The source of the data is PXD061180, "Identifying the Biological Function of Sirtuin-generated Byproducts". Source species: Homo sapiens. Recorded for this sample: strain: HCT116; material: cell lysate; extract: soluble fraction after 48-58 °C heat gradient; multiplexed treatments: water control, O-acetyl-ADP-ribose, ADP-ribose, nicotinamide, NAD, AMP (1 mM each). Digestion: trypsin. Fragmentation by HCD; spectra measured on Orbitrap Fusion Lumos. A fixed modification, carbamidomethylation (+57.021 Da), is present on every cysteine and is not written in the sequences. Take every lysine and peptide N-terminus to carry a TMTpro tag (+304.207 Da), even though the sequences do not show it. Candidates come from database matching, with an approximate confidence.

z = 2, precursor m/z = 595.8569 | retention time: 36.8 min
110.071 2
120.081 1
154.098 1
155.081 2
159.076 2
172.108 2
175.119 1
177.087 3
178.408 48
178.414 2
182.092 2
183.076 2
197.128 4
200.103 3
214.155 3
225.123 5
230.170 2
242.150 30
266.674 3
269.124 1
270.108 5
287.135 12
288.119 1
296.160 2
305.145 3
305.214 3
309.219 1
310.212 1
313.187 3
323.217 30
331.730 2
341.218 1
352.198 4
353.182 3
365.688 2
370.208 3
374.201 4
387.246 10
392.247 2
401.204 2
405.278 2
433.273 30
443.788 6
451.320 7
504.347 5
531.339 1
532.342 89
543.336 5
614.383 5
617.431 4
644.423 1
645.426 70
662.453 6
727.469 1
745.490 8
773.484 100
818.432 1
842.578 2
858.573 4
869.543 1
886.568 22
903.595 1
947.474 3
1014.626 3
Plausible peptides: {"QVLQLQAS": "99%"}
Modified residues: only the fixed ones
Molecular formula: C46[13C]7H92N12[15N]2O16
Calculated mass: 1189.6991 Da
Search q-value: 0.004
Protein's organism: Homo sapiens
Precursor neutral mass: 1189.699 Da
Residues the ladder does not order: A7-S8
Matched peaks:
110.071 2 = ?
120.081 1 = ?
154.098 1 = ?
155.081 2 = ?
159.076 2 = y2-H2O
172.108 2 = internal QA-CO
175.119 1 = ?
177.087 3 = y2
178.408 48 = ?
178.414 2 = ?
182.092 2 = ?
183.076 2 = ?
197.128 4 = ?
200.103 3 = internal QA
214.155 3 = internal LQ-CO
225.123 5 = ?
230.170 2 = ?
242.150 30 = internal LQ
266.674 3 = ?
269.124 1 = ?
270.108 5 = ?
287.135 12 = y3-H2O
288.119 1 = y3-NH3
296.160 2 = ?
305.145 3 = y3
305.214 3 = intact tag
309.219 1 = ?
310.212 1 = ?
313.187 3 = internal LQA
323.217 30 = ?
331.730 2 = ?
341.218 1 = internal VLQ
352.198 4 = ?
353.182 3 = ?
365.688 2 = ?
370.208 3 = internal QLQ
374.201 4 = ?
387.246 10 = ?
392.247 2 = ?
401.204 2 = y4-NH3
405.278 2 = a1
433.273 30 = b1
443.788 6 = ?
451.320 7 = ?
504.347 5 = a2
531.339 1 = ?
532.342 89 = b2
543.336 5 = ?
614.383 5 = ?
617.431 4 = a3
644.423 1 = ?
645.426 70 = b3
662.453 6 = ?
727.469 1 = ?
745.490 8 = a4
773.484 100 = b4
818.432 1 = ?
842.578 2 = ?
858.573 4 = a5
869.543 1 = b5-NH3
886.568 22 = b5
903.595 1 = ?
947.474 3 = ?
1014.626 3 = b6